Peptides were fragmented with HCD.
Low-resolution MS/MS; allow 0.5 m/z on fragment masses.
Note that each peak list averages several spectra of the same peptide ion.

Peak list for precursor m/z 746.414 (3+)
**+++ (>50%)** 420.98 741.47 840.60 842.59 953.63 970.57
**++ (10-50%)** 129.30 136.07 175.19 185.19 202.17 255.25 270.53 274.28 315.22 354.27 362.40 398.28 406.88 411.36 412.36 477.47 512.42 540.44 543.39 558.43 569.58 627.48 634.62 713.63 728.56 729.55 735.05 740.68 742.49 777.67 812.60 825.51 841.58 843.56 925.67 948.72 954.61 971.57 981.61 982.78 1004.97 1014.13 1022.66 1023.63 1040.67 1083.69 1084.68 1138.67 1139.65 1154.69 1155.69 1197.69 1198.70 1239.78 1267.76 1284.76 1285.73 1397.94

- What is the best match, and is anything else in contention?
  {"RAALQSNVLSNLQNGLFHVR": "almost certain, 99%"}

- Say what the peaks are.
  840.60 is b16^2 or b8; 741.47 is b7; 970.57 is y8; 842.59 is y7; 953.63 is b9; 420.98 is b8^2; 1284.76 is y11; 728.56 is y6; 812.60 is a8; 971.57 is y8 iso1; 1154.69 is b11; 558.43 is y4; 540.44 is b5; 1267.76 is b12; 843.56 is y7 iso1; 1285.73 is y11 iso1; 634.62 is b12^2; 411.36 is y3; 742.49 is b7 iso1; 1197.69 is y10; 954.61 is b9 iso1; 477.47 is b9^2; 1155.69 is b11 iso1; 1083.69 is y9; 175.19 is y1; 1040.67 is b10; 925.67 is a9; 729.55 is y6 iso1; 274.28 is y2; 1397.94 is y12; 1022.66 is b10-H2O; 1198.70 is y10 iso1; 627.48 is b6; 1084.68 is y9 iso1; 825.51 is y7-NH3; 1023.63 is b10-H2O iso1

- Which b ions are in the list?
  b5, b6, b7, b8, b9, b10, b11 and b12.